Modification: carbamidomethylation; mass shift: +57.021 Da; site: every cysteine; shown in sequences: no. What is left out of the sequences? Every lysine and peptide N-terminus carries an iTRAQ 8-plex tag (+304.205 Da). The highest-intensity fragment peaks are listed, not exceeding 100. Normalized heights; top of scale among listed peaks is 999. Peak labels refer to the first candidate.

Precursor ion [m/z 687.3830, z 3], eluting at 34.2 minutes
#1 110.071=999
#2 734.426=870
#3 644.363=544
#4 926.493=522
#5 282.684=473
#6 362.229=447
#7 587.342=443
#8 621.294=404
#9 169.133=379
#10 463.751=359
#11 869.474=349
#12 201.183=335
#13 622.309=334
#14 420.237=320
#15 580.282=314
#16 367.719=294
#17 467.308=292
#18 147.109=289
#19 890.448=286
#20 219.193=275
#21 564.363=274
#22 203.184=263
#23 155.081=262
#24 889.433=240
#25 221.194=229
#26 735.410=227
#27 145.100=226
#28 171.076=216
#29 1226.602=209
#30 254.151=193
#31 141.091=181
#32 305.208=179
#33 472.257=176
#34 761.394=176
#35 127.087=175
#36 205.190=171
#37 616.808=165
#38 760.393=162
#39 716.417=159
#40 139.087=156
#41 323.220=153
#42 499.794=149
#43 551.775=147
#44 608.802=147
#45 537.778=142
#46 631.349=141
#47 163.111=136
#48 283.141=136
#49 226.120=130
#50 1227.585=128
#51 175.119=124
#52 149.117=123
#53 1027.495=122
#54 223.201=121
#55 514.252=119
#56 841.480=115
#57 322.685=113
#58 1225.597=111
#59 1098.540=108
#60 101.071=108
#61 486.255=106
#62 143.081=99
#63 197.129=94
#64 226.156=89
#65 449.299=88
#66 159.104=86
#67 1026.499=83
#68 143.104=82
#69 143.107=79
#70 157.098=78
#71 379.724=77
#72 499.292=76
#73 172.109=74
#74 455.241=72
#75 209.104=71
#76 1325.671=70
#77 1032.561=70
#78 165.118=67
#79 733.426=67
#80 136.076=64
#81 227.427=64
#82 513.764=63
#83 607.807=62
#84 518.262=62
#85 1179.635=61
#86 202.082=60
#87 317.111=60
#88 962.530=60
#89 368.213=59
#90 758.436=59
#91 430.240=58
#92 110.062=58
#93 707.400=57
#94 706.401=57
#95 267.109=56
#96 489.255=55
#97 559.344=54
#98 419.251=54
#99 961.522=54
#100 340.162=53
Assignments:
y2+ +P[+15.9949]K 564.363
y2++ 282.684
y4+ +P[+15.9949]G 734.426
y4++ 367.719
b1+ +G 362.229
b3+ +PQ 587.342
b4+ +G 644.363
b6+ +PQ 869.474
b7+ +G 926.493
b10+ +PVG 1179.635
y4-H2O+ 716.417
a3+ 559.344
a6+ 841.480
internal-GPV 254.151
internal-PQG 283.141
internal-GPQG 340.162
imm(Q) 101.071
Sequence: GPQGPQGPVGFP[+15.9949]GP[+15.9949]K
Conf.: favoured
Precursor neutral mass: 2059.127 Da

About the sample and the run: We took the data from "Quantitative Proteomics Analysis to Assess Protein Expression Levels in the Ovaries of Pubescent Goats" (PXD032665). The specimen is from Capra hircus. Experimental condition: strain: Anhui white goat; material: ovary; itraq mix: prepubertal and pubertal ovaries. Enzyme used for proteolysis: trypsin. These spectra were measured on Q Exactive HF.